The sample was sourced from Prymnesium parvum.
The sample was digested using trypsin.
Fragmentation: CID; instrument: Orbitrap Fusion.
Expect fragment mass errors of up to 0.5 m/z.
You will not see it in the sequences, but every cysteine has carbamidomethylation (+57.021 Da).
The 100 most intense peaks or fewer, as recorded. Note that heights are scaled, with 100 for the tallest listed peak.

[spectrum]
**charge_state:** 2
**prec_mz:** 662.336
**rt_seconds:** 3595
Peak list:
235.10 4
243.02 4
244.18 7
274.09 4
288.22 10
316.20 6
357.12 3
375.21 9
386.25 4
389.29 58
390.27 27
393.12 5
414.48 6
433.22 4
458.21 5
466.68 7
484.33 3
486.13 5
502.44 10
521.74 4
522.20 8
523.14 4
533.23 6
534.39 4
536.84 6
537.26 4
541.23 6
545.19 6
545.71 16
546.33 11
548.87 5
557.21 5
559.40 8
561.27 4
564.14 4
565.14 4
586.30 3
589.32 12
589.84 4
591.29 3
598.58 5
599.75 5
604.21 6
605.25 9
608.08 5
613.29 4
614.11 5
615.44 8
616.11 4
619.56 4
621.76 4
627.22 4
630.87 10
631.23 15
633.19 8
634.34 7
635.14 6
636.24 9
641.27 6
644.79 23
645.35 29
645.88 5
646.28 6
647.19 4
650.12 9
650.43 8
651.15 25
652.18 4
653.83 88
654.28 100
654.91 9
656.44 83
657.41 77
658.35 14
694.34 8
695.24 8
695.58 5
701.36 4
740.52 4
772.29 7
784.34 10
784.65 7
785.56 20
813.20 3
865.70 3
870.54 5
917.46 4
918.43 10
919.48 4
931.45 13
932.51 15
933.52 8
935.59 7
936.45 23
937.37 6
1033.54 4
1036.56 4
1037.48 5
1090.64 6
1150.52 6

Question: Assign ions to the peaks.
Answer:
- y2, 288.22
- y3, 389.29
- y4, 502.44
- y5, 559.40
- y6, 656.44
- y8, 931.45
- b2, 235.10
- b4, 393.12
- b9, 935.59
- b10, 1036.56
- y4-H2O, 484.33
- b3-H2O, 274.09
- b4-H2O, 375.21
- b5-H2O, 522.20
- b9-H2O, 917.46
- b9-NH3, 918.43
- precursor-H2O 2+, 653.83
- precursor-NH3 2+, 654.28
- b5-H2O 13C, 523.14
- b9-NH3 13C, 919.48

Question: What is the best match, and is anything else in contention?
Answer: FSGTM[Oxidation]QPGITLR (99%)

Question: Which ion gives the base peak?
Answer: The m/z 654.28 peak is precursor-NH3 2+, meaning the whole peptide after loss of ammonia.

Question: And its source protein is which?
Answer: Aconitate hydratase B (AB1Y20_016560, A0AB34IB11), residues 561 to 572.